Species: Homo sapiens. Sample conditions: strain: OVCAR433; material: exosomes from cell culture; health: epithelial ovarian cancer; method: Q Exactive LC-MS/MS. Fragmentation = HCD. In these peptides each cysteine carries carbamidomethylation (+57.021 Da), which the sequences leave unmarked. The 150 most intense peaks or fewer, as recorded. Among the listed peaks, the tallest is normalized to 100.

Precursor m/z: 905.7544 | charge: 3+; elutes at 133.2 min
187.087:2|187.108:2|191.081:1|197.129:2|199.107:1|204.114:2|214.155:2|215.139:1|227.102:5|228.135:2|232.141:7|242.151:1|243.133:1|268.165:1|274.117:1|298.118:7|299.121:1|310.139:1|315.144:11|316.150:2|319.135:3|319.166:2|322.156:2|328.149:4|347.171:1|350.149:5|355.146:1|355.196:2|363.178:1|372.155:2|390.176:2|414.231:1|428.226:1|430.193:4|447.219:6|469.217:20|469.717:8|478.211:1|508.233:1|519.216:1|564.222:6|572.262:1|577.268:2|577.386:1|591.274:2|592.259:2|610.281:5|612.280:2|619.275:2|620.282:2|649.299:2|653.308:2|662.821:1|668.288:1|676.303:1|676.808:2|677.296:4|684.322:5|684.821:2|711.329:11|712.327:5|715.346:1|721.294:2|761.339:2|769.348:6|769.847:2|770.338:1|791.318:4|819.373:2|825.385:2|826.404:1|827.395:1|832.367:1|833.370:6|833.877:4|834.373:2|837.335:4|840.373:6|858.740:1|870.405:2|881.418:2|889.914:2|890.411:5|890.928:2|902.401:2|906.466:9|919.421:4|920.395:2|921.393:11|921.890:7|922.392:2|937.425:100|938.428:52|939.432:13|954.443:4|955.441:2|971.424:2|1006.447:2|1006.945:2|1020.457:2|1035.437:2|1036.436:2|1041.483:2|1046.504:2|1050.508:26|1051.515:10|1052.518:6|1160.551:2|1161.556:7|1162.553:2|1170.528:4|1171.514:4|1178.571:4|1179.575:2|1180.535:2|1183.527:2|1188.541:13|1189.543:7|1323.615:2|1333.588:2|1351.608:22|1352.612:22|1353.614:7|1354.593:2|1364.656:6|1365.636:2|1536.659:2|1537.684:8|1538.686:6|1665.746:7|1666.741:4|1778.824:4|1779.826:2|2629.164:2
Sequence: GNFAQLGHESFYWQLPETYQGDK
ID confidence: 99%
Chemical formula: C125H171N31O38
Mass error: +0.5 ppm
Intensity explained: 75%
Backbone bonds with an ion: 14 of 22
Protein's organism: Homo sapiens
Measured neutral mass: 2714.241 Da
Order taken from the database: G1-F3, Q5-E9, G21-K23
Marked peaks: 319.166 is y3+, 447.219 is y4+, 610.281 is y5+, 711.329 is y6+, 840.373 is y7+, 937.425 is y8+, 469.217 is y8++, 1050.508 is y9+, 1178.571 is y10+, 1364.656 is y11+, 881.418 is y14++, 319.135 is b3+, 390.176 is b4+, 954.443 is b9+, 1041.483 is b10+, 1188.541 is b11+, 1351.608 is b12+, 676.303 is b12++, 1537.684 is b13+, 769.348 is b13++, 1665.746 is b14+, 833.370 is b14++, 1778.824 is b15+, 889.914 is b15++, 430.193 is y4-NH3+, 919.421 is y8-H2O+, 920.395 is y8-NH3+, 1160.551 is y10-H2O+, 1161.556 is y10-NH3+, 1170.528 is b11-H2O+, 1171.514 is b11-NH3+, 1333.588 is b12-H2O+, 1323.615 is a12+, 199.107 is PE-CO internal, 214.155 is QL-CO internal, 227.102 is PE internal, 242.151 is QL internal, 310.139 is PET-H2O internal, 315.144 is WQ internal, 322.156 is YW-CO internal, 328.149 is PET internal, 347.171 is FAQ internal, 350.149 is YW internal, 428.226 is WQL internal, 478.211 is YWQ internal, 619.275 is PETYQ internal, 316.150 is WQ internal iso1, 469.717 is y8++ iso1, 676.808 is b12++ iso1, 712.327 is y6+ iso1, 769.847 is b13++ iso1, 833.877 is b14++ iso1, 834.373 is b14++ iso2, 938.428 is y8+ iso1, 939.432 is y8+ iso2, 955.441 is b9+ iso1, 1051.515 is y9+ iso1, 1052.518 is y9+ iso2, 1162.553 is y10-NH3+ iso1, 1179.575 is y10+ iso1, 1189.543 is b11+ iso1, 1352.612 is b12+ iso1, 1353.614 is b12+ iso2, 1538.686 is b13+ iso1, 1666.741 is b14+ iso1, 1779.826 is b15+ iso1